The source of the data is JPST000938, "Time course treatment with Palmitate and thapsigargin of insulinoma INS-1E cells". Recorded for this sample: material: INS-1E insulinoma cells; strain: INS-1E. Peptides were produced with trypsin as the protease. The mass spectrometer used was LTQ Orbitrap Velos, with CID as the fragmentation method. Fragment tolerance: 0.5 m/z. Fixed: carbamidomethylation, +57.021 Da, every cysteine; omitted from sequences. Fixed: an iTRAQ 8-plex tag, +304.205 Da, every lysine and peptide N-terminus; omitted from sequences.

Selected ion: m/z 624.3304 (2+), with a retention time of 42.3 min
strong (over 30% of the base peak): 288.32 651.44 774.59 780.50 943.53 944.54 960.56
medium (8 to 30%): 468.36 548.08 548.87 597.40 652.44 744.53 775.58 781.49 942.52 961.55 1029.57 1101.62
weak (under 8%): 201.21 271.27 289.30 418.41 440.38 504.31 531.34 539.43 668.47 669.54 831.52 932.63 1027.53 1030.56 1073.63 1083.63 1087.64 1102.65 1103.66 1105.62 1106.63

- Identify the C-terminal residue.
  R, arginine.

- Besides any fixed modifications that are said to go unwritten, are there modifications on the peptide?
  The answer is no.

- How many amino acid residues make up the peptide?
  Length: 7 residues.

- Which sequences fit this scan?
  1) YEFSEIR [0.99]

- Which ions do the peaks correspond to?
  271.27 y2-NH3; 288.32 y2; 440.38 a1; 468.36 b1; 504.31 y4; 597.40 b2; 651.44 y5; 652.44 y5 isotope; 744.53 b3; 780.50 y6; 781.49 y6 isotope; 831.52 b4; 932.63 a5; 942.52 b5-H2O; 960.56 b5; 961.55 b5 isotope; 1073.63 b6